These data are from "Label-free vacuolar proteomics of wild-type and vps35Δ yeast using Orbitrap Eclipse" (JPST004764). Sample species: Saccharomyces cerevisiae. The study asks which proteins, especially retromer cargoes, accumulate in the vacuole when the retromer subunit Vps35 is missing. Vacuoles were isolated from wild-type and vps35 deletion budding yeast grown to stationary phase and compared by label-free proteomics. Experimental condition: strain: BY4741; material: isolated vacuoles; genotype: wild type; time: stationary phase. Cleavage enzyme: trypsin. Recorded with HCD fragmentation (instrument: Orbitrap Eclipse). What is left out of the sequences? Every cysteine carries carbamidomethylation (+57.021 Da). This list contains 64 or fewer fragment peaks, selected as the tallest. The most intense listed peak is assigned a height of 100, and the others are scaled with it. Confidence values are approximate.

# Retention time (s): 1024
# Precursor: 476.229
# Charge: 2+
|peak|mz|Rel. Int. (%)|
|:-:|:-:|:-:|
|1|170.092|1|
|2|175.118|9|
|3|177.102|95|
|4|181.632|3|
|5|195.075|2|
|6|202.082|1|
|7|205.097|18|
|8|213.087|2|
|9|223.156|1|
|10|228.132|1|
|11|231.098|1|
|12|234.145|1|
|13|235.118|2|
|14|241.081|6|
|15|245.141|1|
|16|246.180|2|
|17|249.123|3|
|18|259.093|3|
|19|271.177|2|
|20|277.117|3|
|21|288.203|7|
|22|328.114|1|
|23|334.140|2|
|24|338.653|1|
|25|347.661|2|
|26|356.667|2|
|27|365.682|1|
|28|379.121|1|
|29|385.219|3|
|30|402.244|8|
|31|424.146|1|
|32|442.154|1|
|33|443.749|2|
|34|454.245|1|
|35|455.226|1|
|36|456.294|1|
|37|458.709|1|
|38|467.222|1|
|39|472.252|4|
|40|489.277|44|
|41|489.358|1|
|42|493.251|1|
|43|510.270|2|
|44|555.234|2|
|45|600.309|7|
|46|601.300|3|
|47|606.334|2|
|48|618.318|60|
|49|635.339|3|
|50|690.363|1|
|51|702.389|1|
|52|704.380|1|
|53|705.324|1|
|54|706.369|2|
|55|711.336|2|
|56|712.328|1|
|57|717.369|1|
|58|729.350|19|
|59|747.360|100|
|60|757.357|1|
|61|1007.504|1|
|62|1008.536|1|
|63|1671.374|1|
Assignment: GFEESNLR - 0.99
PTMs: none
Elemental formula: C40H62N12O15
Calculated mass: 950.4458 Da
Peak labels: 175.118: y(1) | 177.102: a(2) | 202.082: internal SN | 205.097: b(2) | 228.132: internal NL | 231.098: internal EE-CO | 241.081: internal EE-H2O | 245.141: y(4)^2 | 249.123: internal FE-CO | 259.093: internal EE | 271.177: y(2)-NH3 | 277.117: internal FE | 288.203: y(2) | 334.140: b(3) | 385.219: y(3)-NH3 | 402.244: y(3) | 467.222: prec-H2O^2 | 472.252: y(4)-NH3 | 489.277: y(4) | 600.309: y(5)-H2O | 618.318: y(5) | 729.350: y(6)-H2O | 747.360: y(6)